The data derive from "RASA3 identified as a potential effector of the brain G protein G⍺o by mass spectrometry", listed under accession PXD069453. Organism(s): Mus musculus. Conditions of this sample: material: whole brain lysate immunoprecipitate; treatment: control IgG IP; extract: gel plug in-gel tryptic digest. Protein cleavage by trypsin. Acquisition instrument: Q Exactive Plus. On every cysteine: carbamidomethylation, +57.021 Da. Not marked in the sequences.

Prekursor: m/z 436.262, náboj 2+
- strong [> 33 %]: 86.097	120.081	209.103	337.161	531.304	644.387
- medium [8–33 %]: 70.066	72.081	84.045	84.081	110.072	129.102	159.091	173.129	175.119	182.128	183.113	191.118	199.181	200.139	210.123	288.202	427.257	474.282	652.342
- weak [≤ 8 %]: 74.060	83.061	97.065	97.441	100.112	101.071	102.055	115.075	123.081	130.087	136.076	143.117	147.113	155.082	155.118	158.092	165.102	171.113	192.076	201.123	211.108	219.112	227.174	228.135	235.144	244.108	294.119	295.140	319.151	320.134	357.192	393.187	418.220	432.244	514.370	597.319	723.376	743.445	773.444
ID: QVLGWIR (confident)
Calculated mass: 870.5076 Da
Share of listed intensity explained: 46%
Measured neutral mass: 870.509 Da
Matched peaks: 175.12 y1; 288.20 y2; 474.28 y3; 531.30 y4; 644.39 y5; 228.14 b2; 158.09 y1-NH3; 210.12 b2-H2O; 211.11 b2-NH3; 101.07 a1; 200.14 a2; 427.26 parent-H2O^2+; 143.12 int. LG-CO; 171.11 int. LG; 244.11 int. GW; 357.19 int. LGW; 72.08 imm. V; 84.05 imm. Q-NH3; 86.10 imm. L/I; 159.09 imm. W